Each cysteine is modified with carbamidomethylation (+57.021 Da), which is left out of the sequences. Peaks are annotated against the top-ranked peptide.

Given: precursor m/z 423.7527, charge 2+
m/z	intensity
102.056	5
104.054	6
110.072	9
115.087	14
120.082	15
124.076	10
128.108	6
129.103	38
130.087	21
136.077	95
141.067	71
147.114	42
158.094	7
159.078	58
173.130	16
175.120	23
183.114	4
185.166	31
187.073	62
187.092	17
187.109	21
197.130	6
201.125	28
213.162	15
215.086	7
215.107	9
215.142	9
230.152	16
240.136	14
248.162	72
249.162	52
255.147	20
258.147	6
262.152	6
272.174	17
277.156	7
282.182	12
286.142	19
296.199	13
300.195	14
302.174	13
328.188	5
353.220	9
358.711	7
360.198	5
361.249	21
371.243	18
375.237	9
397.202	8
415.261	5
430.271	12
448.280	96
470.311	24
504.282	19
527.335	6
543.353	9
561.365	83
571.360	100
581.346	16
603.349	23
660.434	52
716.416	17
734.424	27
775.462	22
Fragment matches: {"y1 +K": 147.114, "y2 +T": 248.162, "y3 +L": 361.249, "y4 +S": 448.280, "y5 +I": 561.365, "y6 +V": 660.434, "y7 +D": 775.462, "b2 +AD": 187.073, "b3 +V": 286.142, "y1-H2O": 129.103, "y1-NH3": 130.087, "y2-H2O": 230.152, "y4-H2O": 430.271, "y5-H2O": 543.353, "a2": 159.078, "a3": 258.147, "internal IS-CO": 173.130, "internal IS-H2O": 183.114, "internal VI-CO": 185.166, "internal LT-H2O": 197.130, "internal IS": 201.125, "internal VI": 213.162, "internal LT": 215.142, "internal VIS-H2O": 282.182, "internal VIS": 300.195, "internal SLT": 302.174, "internal DVI": 328.188, "internal ISLT": 415.261}
Leading candidate: ADVISLTK (confidence 99%)
Modifications: none | Theoretical neutral mass: 845.4858 Da | Mass error: +5.9 ppm | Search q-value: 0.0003 | Protein match: Uncharacterized protein (101742472, A0A8R2ARY0) | Residues: 129-136 | Organism: Bombyx mori | Neutral mass: 845.491 Da | Order not shown by the fragments: none

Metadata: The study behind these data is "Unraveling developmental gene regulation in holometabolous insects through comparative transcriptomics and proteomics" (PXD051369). Origin (species): Bombyx mori. Experimental condition: material: whole animal; time: egg, freshly laid (white); stage: egg. Digestion protease: trypsin. Instrument: Orbitrap Exploris 480, HCD.